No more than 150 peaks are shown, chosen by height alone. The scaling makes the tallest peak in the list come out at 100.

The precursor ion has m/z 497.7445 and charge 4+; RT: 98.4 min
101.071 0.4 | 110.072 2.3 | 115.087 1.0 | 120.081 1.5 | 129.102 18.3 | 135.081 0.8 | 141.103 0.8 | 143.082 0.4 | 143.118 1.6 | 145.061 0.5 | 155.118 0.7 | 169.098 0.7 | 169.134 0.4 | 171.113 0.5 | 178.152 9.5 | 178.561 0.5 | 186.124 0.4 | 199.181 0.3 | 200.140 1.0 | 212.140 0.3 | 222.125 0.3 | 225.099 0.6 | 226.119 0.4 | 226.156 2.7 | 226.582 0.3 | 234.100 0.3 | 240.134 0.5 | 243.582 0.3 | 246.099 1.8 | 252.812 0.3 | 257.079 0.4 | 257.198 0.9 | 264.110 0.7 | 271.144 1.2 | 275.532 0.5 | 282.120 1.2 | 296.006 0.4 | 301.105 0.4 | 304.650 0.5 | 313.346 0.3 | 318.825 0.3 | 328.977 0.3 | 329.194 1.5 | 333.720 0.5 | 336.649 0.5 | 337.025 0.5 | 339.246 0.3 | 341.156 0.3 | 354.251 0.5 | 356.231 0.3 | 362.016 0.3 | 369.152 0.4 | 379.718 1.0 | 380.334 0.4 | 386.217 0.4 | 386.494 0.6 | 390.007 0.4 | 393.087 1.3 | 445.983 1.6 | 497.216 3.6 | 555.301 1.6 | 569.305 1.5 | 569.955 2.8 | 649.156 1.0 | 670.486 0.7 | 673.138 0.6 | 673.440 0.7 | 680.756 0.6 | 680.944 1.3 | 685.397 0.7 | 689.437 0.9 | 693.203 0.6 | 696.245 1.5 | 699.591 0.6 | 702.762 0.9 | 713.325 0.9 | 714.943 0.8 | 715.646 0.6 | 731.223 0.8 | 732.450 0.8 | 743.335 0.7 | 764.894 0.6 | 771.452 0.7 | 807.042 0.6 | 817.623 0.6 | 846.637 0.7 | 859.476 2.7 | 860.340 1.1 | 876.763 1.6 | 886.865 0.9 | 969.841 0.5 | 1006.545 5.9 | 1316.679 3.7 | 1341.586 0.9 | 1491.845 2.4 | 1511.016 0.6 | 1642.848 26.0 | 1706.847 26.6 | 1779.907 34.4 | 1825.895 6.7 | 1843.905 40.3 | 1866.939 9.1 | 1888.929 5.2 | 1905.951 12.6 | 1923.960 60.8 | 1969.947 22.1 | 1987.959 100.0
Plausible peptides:
1) GSHSM(+15.99)RYFFTSVSRPGR, probable, 90%
Calculated monoisotopic mass: 1986.9483 Da | Mass error: +0.3 ppm | Intensity explained: 58% | From protein: HLA class I histocompatibility antigen, A alpha chain (HLA-A, P04439)
Fragment assignments: 110.072 [imm H], 120.081 [imm F], 145.061 [b2], 264.110 [b3-H2O], 282.120 [b3], 329.194 [y3], 336.649 [b6 2+], 341.156 [a4], 369.152 [b4], 379.718 [y7 2+], 555.301 [y5-NH3], 743.335 [b13-H2O 2+], 859.476 [y8], 1006.545 [y9], 1316.679 [y11], 1642.848 [y14-CH4SO], 1706.847 [y14], 1779.907 [y15-CH4SO], 1825.895 [y15-H2O], 1843.905 [y15], 1866.939 [y16-CH4SO], 1987.959 [precursor]

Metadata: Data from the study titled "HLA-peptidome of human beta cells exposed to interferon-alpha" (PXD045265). Derived from Homo sapiens. HLA-I immunoprecipitation with W6/32 antibody, peptides eluted in 10% acetic acid, fractionated by RP-HPLC (odd/even pools), analysed on Ultimate 3000 RSLCnano with Fusion Lumos, C18 column, DDA, label-free. Recorded for this sample: strain: ECN90 beta-cell line; material: pancreatic beta cells; treatment: interferon-alpha; fraction: odd HPLC fractions pool. No protease was added before measurement.